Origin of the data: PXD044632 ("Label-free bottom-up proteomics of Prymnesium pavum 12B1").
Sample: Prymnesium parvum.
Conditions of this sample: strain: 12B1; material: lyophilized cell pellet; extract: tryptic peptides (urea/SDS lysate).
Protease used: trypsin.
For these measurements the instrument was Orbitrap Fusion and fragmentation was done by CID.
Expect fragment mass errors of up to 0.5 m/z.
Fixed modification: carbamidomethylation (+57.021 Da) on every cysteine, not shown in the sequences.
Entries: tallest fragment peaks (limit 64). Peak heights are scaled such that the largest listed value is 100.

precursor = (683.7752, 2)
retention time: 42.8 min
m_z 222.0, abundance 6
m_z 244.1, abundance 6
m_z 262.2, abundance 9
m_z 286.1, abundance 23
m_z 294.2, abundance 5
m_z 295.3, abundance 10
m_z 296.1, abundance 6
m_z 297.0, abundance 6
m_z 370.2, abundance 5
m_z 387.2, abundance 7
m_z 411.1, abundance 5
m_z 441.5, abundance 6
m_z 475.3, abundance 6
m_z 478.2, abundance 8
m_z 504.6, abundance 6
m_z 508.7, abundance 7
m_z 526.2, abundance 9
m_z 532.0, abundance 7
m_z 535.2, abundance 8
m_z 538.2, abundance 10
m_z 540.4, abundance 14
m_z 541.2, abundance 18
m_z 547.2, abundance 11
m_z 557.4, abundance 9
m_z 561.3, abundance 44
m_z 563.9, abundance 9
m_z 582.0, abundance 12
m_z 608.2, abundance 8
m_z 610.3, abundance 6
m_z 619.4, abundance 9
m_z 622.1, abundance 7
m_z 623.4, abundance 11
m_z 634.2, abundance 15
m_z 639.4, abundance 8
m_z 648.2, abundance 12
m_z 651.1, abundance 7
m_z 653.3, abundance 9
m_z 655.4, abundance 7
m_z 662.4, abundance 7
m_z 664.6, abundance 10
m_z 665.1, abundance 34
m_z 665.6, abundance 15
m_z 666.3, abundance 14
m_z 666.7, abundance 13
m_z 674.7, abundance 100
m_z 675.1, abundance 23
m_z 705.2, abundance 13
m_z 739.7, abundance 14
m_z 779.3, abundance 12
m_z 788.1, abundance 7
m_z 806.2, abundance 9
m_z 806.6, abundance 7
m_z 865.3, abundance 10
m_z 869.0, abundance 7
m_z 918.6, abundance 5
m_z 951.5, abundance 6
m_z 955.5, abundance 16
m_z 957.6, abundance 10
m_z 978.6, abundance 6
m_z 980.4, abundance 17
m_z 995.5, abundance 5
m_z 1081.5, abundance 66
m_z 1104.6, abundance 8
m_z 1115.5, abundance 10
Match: VWTDCGSPCER (confidence 99%)
Mods: only the fixed ones
Chemical formula: C55H83N17O20S2
Calculated monoisotopic mass: 1365.5442 Da
Precursor mass error: -6.1 ppm
Share of listed intensity explained: 42%
Backbone bonds with an ion: 6 of 10
Protein match: TIL domain-containing protein (AB1Y20_016342, A0AB34ID15)
Residues: 148-158
Organism: Prymnesium parvum
Observed mass: 1365.536 Da
Residues the ladder does not order: V1-W2, P8-R11
Fragment assignments: [(286.1, "b2"), (387.2, "b3"), (541.2, "y9(2+)"), (561.3, "y4"), (634.2, "y10(2+) or a5"), (648.2, "y5"), (662.4, "b5"), (674.7, "precursor-H2O(2+)"), (705.2, "y6"), (806.2, "b7"), (865.3, "y7"), (980.4, "y8"), (1081.5, "y9")]